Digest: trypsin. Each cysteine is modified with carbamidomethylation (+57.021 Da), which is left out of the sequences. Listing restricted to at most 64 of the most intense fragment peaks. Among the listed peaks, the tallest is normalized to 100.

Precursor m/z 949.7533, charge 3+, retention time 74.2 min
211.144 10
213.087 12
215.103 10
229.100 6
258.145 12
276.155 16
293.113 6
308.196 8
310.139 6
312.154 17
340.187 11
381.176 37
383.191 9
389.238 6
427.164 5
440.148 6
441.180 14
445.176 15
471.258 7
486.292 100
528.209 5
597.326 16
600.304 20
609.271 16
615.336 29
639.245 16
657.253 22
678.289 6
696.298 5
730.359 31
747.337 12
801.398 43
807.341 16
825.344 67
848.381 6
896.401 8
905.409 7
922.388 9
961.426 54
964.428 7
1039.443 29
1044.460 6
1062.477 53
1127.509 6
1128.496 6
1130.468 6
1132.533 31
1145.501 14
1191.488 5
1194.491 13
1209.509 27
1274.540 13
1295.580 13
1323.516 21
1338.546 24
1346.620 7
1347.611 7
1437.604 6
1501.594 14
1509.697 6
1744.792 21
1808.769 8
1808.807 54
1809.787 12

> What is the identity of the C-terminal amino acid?
Lysine (K).

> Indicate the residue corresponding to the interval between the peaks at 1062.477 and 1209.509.
The match is methionine (M) with oxidation: gap 147.032, residue mass 147.035.

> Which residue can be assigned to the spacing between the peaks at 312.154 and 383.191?
Observed 71.037, residue mass 71.037, matched to alanine (A).

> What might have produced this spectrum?
* DVPAPDPMSEPPLYEM[+15.9949]TCADEPLEK, probability 0.99

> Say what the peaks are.
m/z 276.16: y2 +EK
m/z 389.24: y3 +L
m/z 486.29: y4 +P
m/z 615.34: y5 +E
m/z 730.36: y6 +D
m/z 801.40: y7 +A
m/z 961.43: y8 +C
m/z 1062.48: y9 +T
m/z 1209.51: y10 +M[+15.9949]
m/z 1338.55: y11 +E
m/z 1808.81: y15
m/z 215.10: b2 +DV
m/z 312.15: b3 +P
m/z 383.19: b4 +A
m/z 1039.44: b10
m/z 1346.62: b13 +PPL
m/z 1509.70: b14 +Y
m/z 258.15: y2-H2O
m/z 597.33: y5-H2O
m/z 1044.46: y9-H2O
m/z 1191.49: y10-H2O
m/z 896.40: y15-NH3++
m/z 211.14: internal PL
m/z 213.09: internal PD
m/z 229.10: internal PM
m/z 293.11: internal YE
m/z 308.20: internal PPL
m/z 310.14: internal PDP
m/z 340.19: internal EPL
m/z 381.18: internal PAPD
m/z 440.15: internal YEM[+15.9949]
m/z 441.18: internal PDPM
m/z 445.18: internal PMSE
m/z 471.26: internal PPLY
m/z 528.21: internal PDPMS
m/z 600.30: internal PPLYE
m/z 609.27: internal PAPDPM
m/z 657.25: internal PDPMSE
m/z 747.34: internal PPLYEM[+15.9949]

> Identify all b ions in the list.
b2, b3, b4, b10, b13 and b14.

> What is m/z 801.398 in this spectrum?
The peak at m/z 801.398 comes from y7, that is, the last 7 residues (ADEPLEK), charge 1+.

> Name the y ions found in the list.
y2, y3, y4, y5, y6, y7, y8, y9, y10, y11 and y15.